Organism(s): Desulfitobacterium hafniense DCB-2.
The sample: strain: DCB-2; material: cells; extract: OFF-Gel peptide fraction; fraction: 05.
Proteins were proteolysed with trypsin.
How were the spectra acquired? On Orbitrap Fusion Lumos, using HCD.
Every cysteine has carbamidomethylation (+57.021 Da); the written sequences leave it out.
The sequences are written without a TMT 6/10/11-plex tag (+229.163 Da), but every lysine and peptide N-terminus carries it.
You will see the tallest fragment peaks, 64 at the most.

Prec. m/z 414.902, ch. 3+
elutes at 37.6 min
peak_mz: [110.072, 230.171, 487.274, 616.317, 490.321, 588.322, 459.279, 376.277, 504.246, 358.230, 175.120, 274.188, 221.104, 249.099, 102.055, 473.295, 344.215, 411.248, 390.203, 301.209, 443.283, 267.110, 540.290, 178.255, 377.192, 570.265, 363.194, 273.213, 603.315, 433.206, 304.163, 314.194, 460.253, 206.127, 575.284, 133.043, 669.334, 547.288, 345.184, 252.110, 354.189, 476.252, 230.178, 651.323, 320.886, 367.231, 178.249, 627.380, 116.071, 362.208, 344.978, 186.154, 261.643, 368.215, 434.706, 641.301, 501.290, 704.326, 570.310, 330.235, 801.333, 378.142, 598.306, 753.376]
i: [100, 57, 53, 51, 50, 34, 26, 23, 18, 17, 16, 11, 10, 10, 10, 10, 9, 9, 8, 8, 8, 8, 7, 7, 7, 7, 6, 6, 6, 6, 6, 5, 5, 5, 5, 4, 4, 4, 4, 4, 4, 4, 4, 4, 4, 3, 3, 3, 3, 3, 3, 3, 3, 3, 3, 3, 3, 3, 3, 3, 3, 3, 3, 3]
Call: AGEEHNK (99%)
Elemental formula: C47[13C]8H89N13[15N]2O17 | From protein: Superfamily I DNA/RNA helicase (Dhaf_0634, B8FV53) | Protein positions: 314-320 | Order not fixed by the main ion series: none
Annotated peaks: 110.07 (Imm-H) | 230.17 (whole tag) | 487.27 (b3) | 616.32 (b4) | 490.32 (y2) | 588.32 (a4) | 459.28 (a3) | 376.28 (y1) | 358.23 (b2) | 249.10 (internal EH-H2O) | 102.06 (Imm-E) | 473.30 (y2-NH3) | 301.21 (b1) | 267.11 (internal EH) | 377.19 (b5^2+) | 273.21 (a1) | 314.19 (y3^2+) | 252.11 (internal HN) | 627.38 (y3) | 330.24 (a2) | 598.31 (b4-H2O) | 753.38 (b5)
Probable co-eluting peptide: NVCAHEER/3 at m/z 415.21, with 175.12 (y1) | 304.16 (y2) | 433.21 (y3) | 443.28 (b2) | 570.27 (y4) | 603.32 (b3) | 641.30 (y5) | 801.33 (y6)